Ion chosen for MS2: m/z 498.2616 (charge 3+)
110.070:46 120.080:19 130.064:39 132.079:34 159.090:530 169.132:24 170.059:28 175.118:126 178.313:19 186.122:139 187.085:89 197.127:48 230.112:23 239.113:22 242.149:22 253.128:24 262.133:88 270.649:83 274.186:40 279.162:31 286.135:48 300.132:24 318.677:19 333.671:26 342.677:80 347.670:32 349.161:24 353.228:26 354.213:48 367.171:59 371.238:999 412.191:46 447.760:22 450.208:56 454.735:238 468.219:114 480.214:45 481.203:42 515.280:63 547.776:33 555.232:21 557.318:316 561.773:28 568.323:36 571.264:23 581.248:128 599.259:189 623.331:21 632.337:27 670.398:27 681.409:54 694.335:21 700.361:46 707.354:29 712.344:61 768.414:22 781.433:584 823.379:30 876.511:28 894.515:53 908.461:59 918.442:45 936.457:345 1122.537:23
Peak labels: 175.118 = y1+ +R; 274.186 = y2+ +V; 371.238 = y3+ +P; 186.122 = y3++; 557.318 = y4+ +W; 279.162 = y4++; 670.398 = y5+ +L; 781.433 = y6+ +Q(-nh3); 894.515 = y7+ +L; 447.760 = y7++; 632.337 = y10++ +HTM; 230.112 = b2+ +TQ; 367.171 = b3+ +H; 468.219 = b4+ +T; 599.259 = b5+ +M; 300.132 = b5++; 712.344 = b6+ +L; 823.379 = b7+ +Q(-nh3); 412.191 = b7++; 936.457 = b8+ +L; 1122.537 = b9+ +W; 561.773 = b9++; 353.228 = y3-H2O+; 354.213 = y3-NH3+; 270.649 = y4-NH3++; 623.331 = y10-H2O++; 349.161 = b3-H2O+; 450.208 = b4-H2O+; 581.248 = b5-H2O+; 694.335 = b6-H2O+; 347.670 = b6-H2O++; 918.442 = b8-H2O+; 571.264 = a5+; 908.461 = a8+; 169.132 = internal PV-CO; 197.127 = internal PV; 239.113 = internal HT; 110.070 = imm. H; 159.090 = imm. W
Putative IDs:
  TQHTMLQ(-nh3)LWPVR (90%)
Molecular formula: C68H105N19O17S
Theoretical neutral mass: 1491.7657 Da
Precursor mass error: -1.8 ppm
Residues the ladder does not order: T1-Q2

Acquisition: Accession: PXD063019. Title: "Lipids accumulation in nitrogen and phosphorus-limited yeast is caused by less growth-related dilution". Species listed for the study: Yarrowia lipolytica and Rhodotorula toruloides. Recorded for this sample: strain: IFO0880; material: cells; method: label-free data-dependent acquisition, Orbitrap Fusion Lumos. The enzyme used for digestion was trypsin. Fragmentation type: HCD.